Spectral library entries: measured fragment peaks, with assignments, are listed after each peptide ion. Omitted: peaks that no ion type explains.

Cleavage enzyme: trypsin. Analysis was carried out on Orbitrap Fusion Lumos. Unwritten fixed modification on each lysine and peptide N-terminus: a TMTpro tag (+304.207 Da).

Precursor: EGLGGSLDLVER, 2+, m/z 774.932
175.1187 <30> (y1),
287.1340 <7> (y2-NH3),
305.2131 <31> (whole tag),
406.2601 <12> (a1),
434.2567 <31> (b1),
516.3124 <100> (y4),
576.3672 <11> (a3),
604.3621 <21> (b3),
631.3376 <12> (y5),
661.3802 <8> (b4),
718.4026 <7> (b5),
765.9230 <12> (prec-H2O++),
805.4305 <7> (b6),
888.4811 <6> (y8),
945.4967 <15> (y9),
1033.5460 <47> (b8),
1058.5793 <6> (y10),
1115.6007 <42> (y11),
1146.6313 <14> (b9),
1245.6996 <9> (b10)
Confidence in the match: 99%

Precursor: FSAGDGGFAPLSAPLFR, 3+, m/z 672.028
120.0803 <59> (F immonium),
175.1187 <6> (y1),
183.1486 <17> (PL-CO internal),
211.1436 <11> (PL internal),
287.0971 <7> (GDGG internal),
450.7682 <12> (y8++),
452.2823 <19> (b1),
515.2951 <14> (y4-NH3),
521.3035 <8> (b2-H2O),
532.3225 <34> (y4),
539.3132 <9> (b2),
592.3388 <11> (b3-H2O),
603.3586 <13> (y5),
610.3508 <20> (b3),
667.3723 <8> (b4),
690.3909 <63> (y6),
782.4008 <14> (b5),
803.4758 <29> (y7),
839.4172 <8> (b6),
896.4406 <91> (b7),
900.5250 <100> (y8),
971.5635 <16> (y9),
1015.5179 <9> (a8),
1043.5090 <14> (b8),
1114.5491 <7> (b9),
1115.5447 <8> (b9 M+1)
Confidence in the match: 99%

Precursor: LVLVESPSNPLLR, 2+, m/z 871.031
175.1188 <21> (y1),
299.1351 <6> (PSN internal),
305.2149 <23> (whole tag),
390.3037 <37> (a1),
418.2978 <100> (b1),
481.3138 <17> (y4-NH3),
498.3398 <27> (y4),
517.3658 <68> (b2),
595.3551 <9> (y5-NH3),
630.4498 <62> (b3),
729.5200 <38> (b4),
796.4641 <28> (y7),
858.5615 <42> (b5),
866.4786 <9> (y8-NH3),
883.4999 <79> (y8),
927.5807 <8> (b6-H2O),
945.5911 <31> (b6),
1012.5408 <47> (y9),
1111.6085 <58> (y10),
1224.6949 <86> (y11),
1243.7300 <13> (b9),
1323.7623 <88> (y12)
Confidence in the match: 99%

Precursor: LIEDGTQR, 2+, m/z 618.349
286.1502 <5> (y2-NH3),
303.1778 <4> (y2),
305.2133 <10> (whole tag),
390.3036 <6> (a1),
418.2984 <18> (b1),
443.2373 <3> (y4-H2O),
444.2194 <3> (y4-NH3),
461.2459 <100> (y4),
531.3818 <11> (b2),
559.2480 <2> (y5-NH3),
576.2728 <14> (y5),
609.3452 <6> (prec-H2O++),
660.4250 <9> (b3),
705.3156 <4> (y6),
775.4524 <25> (b4),
818.4005 <12> (y7),
832.4720 <9> (b5),
915.5087 <3> (b6-H2O),
933.5196 <4> (b6)
Confidence in the match: 99%

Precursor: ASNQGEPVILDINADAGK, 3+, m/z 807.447
169.1332 <14> (PV-CO internal),
186.0869 <3> (QG internal),
187.0708 <2> (GE internal),
197.1281 <16> (PV internal),
201.1230 <2> (LD-CO internal),
228.1338 <2> (IN internal),
229.1176 <2> (LD internal),
284.1236 <4> (GEP internal),
305.2141 <3> (whole tag),
310.2120 <12> (PVI internal),
342.2012 <9> (ILD internal),
343.1603 <2> (DIN internal),
376.2514 <9> (b1),
414.1980 <3> (DINA internal),
423.2945 <3> (PVIL internal),
451.3201 <10> (y1),
463.2828 <3> (b2),
508.3416 <36> (y2),
538.3223 <20> (PVILD internal),
577.3268 <9> (b3),
579.3782 <26> (y3),
677.3865 <2> (a4),
694.4048 <28> (y4),
705.3843 <18> (b4),
745.3796 <2> (b5-NH3),
762.4052 <11> (b5),
765.4420 <14> (y5),
862.4577 <4> (y6-NH3),
863.4557 <10> (a6),
874.4250 <5> (b6-NH3),
879.4847 <22> (y6),
891.4480 <100> (b6),
988.5012 <2> (b7),
992.5695 <5> (y7),
1059.5680 <3> (a8),
1070.5490 <2> (b8-NH3),
1087.5690 <20> (b8),
1090.5740 <3> (y8-NH3),
1107.5956 <8> (y8),
1200.6521 <7> (b9),
1203.6498 <2> (y9-NH3),
1220.6805 <4> (y9),
1313.7366 <2> (b10),
1333.7582 <1> (y10),
1428.7643 <4> (b11)
Confidence in the match: 99%